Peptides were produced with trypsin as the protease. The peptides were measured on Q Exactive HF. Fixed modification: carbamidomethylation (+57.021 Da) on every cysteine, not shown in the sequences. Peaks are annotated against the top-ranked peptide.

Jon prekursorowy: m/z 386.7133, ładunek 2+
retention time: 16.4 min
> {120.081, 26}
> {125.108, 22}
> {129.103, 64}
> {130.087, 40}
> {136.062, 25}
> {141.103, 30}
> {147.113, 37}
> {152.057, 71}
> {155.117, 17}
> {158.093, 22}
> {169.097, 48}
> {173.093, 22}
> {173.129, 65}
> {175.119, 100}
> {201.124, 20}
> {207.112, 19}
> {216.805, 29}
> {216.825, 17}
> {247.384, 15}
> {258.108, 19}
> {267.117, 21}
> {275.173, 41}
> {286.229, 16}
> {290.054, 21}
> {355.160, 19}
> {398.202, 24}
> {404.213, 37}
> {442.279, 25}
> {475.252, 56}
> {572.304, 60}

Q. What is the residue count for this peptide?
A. Length: 8 residues.

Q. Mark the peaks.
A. 147.113 [y1 +K]; 275.173 [y3 +GA]; 404.213 [y4 +E]; 475.252 [y5 +A]; 572.304 [y6 +P]; 201.124 [b2 +LS]; 129.103 [y1-H2O]; 130.087 [y1-NH3]; 173.129 [a2]; 258.108 [int AEG]; 355.160 [int PAEG]

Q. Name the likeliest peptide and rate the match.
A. LSPAEGAK, probability 99%